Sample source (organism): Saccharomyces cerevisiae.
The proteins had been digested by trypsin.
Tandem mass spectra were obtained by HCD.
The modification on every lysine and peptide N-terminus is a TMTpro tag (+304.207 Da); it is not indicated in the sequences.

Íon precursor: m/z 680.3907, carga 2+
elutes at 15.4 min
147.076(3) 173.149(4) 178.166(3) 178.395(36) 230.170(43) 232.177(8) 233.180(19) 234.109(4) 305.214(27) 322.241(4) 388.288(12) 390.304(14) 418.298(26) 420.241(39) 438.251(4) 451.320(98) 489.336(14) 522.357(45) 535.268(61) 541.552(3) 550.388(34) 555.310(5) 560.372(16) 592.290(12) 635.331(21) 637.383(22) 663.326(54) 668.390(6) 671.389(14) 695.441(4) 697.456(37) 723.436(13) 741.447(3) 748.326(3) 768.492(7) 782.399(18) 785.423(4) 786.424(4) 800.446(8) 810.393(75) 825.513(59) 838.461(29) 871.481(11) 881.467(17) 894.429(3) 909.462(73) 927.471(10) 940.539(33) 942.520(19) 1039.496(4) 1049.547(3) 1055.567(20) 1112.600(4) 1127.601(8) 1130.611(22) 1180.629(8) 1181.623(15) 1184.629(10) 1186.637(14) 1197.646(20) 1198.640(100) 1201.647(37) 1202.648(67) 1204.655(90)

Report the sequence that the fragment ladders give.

For the precursor at m/z 680.3907 in charge state 2+, the neutral mass is 1358.767 Da.

Starting from water plus a proton (19.018), the y series reads from the C-terminus:
y1 451.320: +432.302 = K(+304.21)
y2 550.388: +99.068 = V
y3 697.456: +147.068 = F
y4 768.492: +71.036 = A
y5 825.513: +57.021 = G
y6 940.539: +115.026 = D
Interval from the last y ion to the full peptide (MH+): 419.24 = D with the terminal +304.21

b ions, from the N-terminus, starting at a proton (1.007):
b1 420.241: +419.234 = D with the terminal +304.21
b2 535.268: +115.027 = D
b3 592.290: +57.022 = G
b4 663.326: +71.036 = A
b5 810.393: +147.067 = F
b6 909.462: +99.069 = V
From the final b ion to the whole peptide (MH+ minus water): 432.30 = K(+304.21)

The peptide that matches is DDGAFVK, with a calculated mass of 1358.769 Da.

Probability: 99%
Fragment assignments: 451.320 = y1+, 810.393 = b5+, 909.462 = b6+, 535.268 = b2+, 825.513 = y5+, 663.326 = b4+, 420.241 = b1+, 697.456 = y3+, 550.388 = y2+, 940.539 = y6+, 305.214 = cleaved tag, 635.331 = a4+, 782.399 = a5+, 881.467 = a6+, 671.389 = precursor-H2O++, 592.290 = b3+, 768.492 = y4+